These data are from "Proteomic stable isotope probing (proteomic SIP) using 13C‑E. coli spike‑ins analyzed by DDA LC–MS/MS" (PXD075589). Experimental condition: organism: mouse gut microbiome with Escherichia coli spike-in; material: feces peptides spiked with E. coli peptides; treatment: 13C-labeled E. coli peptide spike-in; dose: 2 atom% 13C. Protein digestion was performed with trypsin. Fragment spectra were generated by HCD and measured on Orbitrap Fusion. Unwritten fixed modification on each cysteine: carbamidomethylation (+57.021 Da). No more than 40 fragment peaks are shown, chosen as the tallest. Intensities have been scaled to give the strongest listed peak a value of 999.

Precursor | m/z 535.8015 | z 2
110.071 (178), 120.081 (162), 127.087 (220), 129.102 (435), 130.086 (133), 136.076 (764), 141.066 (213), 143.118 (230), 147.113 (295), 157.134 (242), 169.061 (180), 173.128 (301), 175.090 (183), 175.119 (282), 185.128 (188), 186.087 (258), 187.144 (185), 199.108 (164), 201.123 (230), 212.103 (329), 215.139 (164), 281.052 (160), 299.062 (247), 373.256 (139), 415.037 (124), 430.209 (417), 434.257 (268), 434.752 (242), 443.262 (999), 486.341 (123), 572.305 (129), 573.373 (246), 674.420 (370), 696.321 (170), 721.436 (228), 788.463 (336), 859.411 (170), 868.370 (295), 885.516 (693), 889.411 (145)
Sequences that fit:
1. ANPNTSIVVR - very strong
Elemental formula: C45H79N15O15
Theoretical neutral mass: 1069.5880 Da
Intensity explained: 38%
Measured neutral mass: 1069.588 Da
Residues the ladder does not order: A1-N2
Fragment ions:
* 175.119 = y1+
* 373.256 = y3+
* 486.341 = y4+
* 573.373 = y5+
* 674.420 = y6+
* 788.463 = y7+
* 885.516 = y8+
* 443.262 = y8++
* 186.087 = b2+
* 434.257 = y8-H2O++
* 434.752 = y8-NH3++
* 169.061 = b2-NH3+